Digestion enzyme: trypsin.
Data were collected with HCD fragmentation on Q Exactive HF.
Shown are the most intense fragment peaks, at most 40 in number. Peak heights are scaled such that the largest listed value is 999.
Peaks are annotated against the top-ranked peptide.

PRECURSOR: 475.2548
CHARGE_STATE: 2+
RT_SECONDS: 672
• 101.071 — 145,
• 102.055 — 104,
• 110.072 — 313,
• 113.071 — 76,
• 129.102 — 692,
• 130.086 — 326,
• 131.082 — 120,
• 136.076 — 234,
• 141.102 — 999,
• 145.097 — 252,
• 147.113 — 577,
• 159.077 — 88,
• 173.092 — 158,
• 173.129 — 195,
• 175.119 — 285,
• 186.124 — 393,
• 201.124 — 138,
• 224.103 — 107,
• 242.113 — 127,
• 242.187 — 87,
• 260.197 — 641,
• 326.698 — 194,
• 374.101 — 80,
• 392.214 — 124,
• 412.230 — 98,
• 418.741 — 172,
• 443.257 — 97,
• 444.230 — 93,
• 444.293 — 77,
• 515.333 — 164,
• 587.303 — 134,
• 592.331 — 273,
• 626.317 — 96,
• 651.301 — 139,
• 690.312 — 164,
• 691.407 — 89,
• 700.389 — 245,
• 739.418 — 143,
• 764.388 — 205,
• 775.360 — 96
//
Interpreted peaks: 147.11 y1; 260.20 y2; 651.30 y5; 764.39 y6; 186.12 b1; 690.31 b5; 129.10 y1-18; 130.09 y1-17; 242.19 y2-18; 587.30 y5-64; 700.39 y6-64; 626.32 b5-64; 443.26 parent-64^2+; 102.06 imm. E
Candidate sequences:
#1 (cam)-KLEM(ox)DLK 0.75
#2 K(cam)LEM(ox)DLK 0.15
Same sequence; the site is what is uncertain.
From protein: Myosin-9 (PAL_GLEAN10015410, L5KG11) | Position in protein: 1635-1641